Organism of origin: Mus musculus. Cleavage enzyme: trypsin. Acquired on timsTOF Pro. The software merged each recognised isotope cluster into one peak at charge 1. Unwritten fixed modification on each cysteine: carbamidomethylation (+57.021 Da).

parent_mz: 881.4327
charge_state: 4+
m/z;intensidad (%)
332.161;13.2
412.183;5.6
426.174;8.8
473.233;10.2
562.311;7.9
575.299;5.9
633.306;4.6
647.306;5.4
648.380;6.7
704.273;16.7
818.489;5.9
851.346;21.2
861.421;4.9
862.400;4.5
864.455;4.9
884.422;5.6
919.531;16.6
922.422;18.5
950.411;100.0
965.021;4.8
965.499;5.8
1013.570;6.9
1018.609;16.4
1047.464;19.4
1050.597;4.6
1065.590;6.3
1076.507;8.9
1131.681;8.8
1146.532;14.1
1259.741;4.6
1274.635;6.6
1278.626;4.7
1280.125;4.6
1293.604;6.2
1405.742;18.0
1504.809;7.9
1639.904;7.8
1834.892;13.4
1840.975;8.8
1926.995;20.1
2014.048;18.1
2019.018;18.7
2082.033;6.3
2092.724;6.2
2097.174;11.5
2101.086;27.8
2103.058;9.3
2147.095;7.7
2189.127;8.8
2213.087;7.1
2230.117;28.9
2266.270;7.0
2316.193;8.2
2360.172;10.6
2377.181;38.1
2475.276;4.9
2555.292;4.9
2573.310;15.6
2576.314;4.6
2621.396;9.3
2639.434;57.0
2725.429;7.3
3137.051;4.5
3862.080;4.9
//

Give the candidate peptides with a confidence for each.
#1 ACSRNDFVPVFESSSNSMTFQIVTGLTKFPR	99%

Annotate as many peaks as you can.
648.380 is y5, 818.489 is y7, 919.531 is y8, 1018.609 is y9, 1131.681 is y10, 1259.741 is y11, 1926.995 is y17, 2014.048 is y18, 2101.086 is y19, 2230.117 is y20, 2377.181 is y21, 2573.310 is y23, 704.273 is b6, 851.346 is b7, 426.174 is b7(2+), 950.411 is b8, 1047.464 is b9, 1146.532 is b10, 1293.604 is b11, 647.306 is b11(2+), 2213.087 is y20-NH3, 2360.172 is y21-NH3, 2555.292 is y23-H2O, 1278.626 is y23-NH3(2+), 922.422 is a8

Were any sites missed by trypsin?
Cleavage did not occur after R4 and K28; the total is 2.